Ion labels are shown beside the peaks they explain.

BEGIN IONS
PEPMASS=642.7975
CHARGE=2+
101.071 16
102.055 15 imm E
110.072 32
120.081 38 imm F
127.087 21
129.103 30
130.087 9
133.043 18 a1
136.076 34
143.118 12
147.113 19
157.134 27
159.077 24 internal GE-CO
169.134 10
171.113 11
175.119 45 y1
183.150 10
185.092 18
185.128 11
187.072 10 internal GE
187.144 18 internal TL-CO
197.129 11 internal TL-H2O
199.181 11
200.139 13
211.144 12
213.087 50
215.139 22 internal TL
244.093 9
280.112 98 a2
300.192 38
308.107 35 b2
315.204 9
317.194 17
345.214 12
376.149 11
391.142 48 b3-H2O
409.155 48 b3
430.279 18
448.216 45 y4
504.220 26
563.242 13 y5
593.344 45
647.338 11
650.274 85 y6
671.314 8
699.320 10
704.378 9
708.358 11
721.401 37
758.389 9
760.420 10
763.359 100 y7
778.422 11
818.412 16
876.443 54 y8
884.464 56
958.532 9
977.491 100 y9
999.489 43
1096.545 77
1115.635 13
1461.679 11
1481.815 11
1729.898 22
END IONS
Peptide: C(+57.02)FTLISDSGER
P(correct): 0.99
Molecular formula: C53H85N15O20S
Precursor error: -0.9 ppm
Intensity explained: 48%
Cleavages seen: 7 of 10
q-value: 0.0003
Protein: Guanosine-inosine kinase (gsk, A0A7H8UJV3)
Organism: Enterobacter cloacae
Stretches of unproven order: C1-F2, S8-E10

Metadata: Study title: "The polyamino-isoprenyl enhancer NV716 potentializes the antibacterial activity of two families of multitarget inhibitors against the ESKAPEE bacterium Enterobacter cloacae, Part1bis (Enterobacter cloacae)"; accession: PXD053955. Organism(s): Enterobacter cloacae. Sample details: strain: ATCC 23355; material: cell lysate; extract: streptavidin enrichment of click-labelled proteins. For digestion, trypsin was used. The measurements were made on Q Exactive Plus. Processing: isotope clusters collapsed and converted to charge 1; other peaks left as measured.